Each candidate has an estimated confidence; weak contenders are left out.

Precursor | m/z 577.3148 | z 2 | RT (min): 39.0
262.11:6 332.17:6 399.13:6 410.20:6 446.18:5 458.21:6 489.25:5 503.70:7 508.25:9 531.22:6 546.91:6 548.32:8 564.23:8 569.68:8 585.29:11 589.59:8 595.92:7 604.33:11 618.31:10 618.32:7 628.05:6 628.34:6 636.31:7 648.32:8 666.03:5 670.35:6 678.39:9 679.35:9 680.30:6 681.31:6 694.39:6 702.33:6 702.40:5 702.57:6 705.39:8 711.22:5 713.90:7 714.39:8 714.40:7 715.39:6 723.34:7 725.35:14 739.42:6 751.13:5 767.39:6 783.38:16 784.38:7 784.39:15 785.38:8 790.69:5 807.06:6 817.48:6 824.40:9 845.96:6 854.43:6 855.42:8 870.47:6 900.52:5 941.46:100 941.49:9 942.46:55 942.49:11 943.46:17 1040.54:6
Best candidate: LVSAFQFVDK
P(correct): 0.99
Share of listed intensity explained: 28% | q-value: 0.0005 | Protein match: thioredoxin-dependent peroxiredoxin (prx3, W8VTT0) | Location: 181-190 | Neutral mass: 1152.615 Da | Order taken from the database: F7-V8, D9-K10
What each peak is: 262.11 -> y2+ | 508.25 -> y4+ | 636.31 -> y5+ | 783.38 -> y6+ | 854.43 -> y7+ | 941.46 -> y8+ | 1040.54 -> y9+ | 628.34 -> b6-H2O+ | 618.31 -> y5-H2O+ or a6+ | 784.38 -> y6+ isotope

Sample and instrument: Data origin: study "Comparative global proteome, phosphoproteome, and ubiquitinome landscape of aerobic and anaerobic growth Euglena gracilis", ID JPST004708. Sampled organism(s): Euglena gracilis. Sample details: strain: NIES-48; material: cells; treatment: anaerobic (sealed, dark, no shaking, 2 days); medium: nitrogen-free modified Cramer-Myers medium pH 3.5; extract: K-epsilon-GG ubiquitin remnant peptide enrichment; method: timsTOF HT, 60 min gradient, DDA. The digesting enzyme was trypsin. The fragment scans are low resolution (about ±0.5 m/z).